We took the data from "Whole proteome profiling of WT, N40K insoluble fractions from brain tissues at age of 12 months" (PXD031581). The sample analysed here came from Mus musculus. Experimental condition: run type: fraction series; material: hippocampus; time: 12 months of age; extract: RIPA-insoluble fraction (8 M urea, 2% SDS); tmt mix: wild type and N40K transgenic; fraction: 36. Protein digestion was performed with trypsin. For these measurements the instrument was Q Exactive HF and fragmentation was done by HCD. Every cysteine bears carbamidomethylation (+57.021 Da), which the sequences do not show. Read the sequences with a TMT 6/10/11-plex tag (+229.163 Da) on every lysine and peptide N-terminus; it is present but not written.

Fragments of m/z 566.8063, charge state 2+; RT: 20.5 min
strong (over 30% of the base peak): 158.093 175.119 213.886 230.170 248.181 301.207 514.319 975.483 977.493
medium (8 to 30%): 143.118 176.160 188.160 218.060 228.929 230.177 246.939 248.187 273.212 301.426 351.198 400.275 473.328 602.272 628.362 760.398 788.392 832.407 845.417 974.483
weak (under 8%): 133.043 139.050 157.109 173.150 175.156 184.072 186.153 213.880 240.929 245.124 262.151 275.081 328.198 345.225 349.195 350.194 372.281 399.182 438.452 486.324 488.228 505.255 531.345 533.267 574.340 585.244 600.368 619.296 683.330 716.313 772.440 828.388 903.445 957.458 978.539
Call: AVNNCGLR
Match confidence: 99%
Lower-ranked matches: none found
Chemical formula: C43[13C]4H82N15[15N]O14S; Calculated monoisotopic mass: 1131.6022 Da; Intensity explained: 51%; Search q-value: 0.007; Source protein: Mitochondrial carrier homolog 1 (Mtch1, Q791T5); Precursor neutral mass: 1131.598 Da
Peaks accounted for:
  175.119 y1 +R
  345.225 y3 +GL
  505.255 y4 +C
  619.296 y5 +N
  832.407 y7 +VN
  301.207 b1 +A
  400.275 b2 +V
  514.319 b3 +N
  628.362 b4 +N
  788.392 b5 +C
  845.417 b6 +G
  157.109 y1-H2O
  158.093 y1-NH3
  328.198 y3-NH3
  488.228 y4-NH3
  602.272 y5-NH3
  716.313 y6-NH3
  828.388 b6-NH3
  273.212 a1
  372.281 a2
  486.324 a3
  600.368 a4
  760.398 a5
  133.043 immonium C(cam)
  230.170 tag ion